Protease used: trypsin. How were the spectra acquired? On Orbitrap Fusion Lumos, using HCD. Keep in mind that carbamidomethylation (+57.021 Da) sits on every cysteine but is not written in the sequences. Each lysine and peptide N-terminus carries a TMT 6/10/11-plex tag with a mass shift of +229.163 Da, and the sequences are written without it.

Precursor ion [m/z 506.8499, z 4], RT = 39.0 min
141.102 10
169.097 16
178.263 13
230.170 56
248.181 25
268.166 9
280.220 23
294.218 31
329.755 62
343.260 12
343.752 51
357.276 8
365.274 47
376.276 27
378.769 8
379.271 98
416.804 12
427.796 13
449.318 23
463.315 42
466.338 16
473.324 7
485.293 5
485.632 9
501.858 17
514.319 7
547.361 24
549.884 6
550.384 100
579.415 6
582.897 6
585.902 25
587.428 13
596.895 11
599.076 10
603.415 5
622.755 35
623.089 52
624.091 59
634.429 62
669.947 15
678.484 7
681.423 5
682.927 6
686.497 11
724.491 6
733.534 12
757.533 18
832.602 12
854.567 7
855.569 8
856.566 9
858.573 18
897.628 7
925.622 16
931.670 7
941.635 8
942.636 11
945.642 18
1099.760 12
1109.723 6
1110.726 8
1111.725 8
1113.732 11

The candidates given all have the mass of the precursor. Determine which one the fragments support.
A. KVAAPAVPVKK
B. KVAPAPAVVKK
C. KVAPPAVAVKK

B (KVAPAPAVVKK).

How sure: very strong, 99%
Peak identities:
376.276 → y1
733.534 → y2
832.602 → y3
416.804 → y3 2+
931.670 → y4
466.338 → y4 2+
501.858 → y5 2+
1099.760 → y6
550.384 → y6 2+
585.902 → y7 2+
634.429 → y8 2+
669.947 → y9 2+
587.428 → b1
294.218 → b1 2+
686.497 → b2
343.752 → b2 2+
757.533 → b3
379.271 → b3 2+
427.796 → b4 2+
925.622 → b5
463.315 → b5 2+
547.361 → b7 2+
596.895 → b8 2+
897.628 → a5
141.102 → internal AP-CO
169.097 → internal AP
268.166 → internal VAP
724.491 → internal PAVVK
230.170 → whole tag